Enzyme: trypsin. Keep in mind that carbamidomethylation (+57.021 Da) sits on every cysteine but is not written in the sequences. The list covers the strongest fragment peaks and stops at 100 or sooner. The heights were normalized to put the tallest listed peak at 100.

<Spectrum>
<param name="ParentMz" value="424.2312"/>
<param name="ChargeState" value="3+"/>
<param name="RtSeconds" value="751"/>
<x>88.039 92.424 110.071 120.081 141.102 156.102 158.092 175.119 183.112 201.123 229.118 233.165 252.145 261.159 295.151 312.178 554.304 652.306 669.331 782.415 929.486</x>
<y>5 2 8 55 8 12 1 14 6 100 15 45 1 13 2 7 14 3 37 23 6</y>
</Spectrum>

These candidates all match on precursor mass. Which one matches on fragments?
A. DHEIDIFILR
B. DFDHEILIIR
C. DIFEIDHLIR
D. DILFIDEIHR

Candidate D. b and y ions that find a matching peak: 1 for A, 1 for B, 2 for C and 7 for D.

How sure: very high
Peak assignments:
88.039 a1
110.071 imm H
120.081 imm F
158.092 y1-NH3
175.119 y1
201.123 a2
229.118 b2
233.165 internal-LF-CO
261.159 internal-LF
295.151 y2-NH3
312.178 y2
554.304 y4
652.306 y5-NH3
669.331 y5
782.415 y6
929.486 y7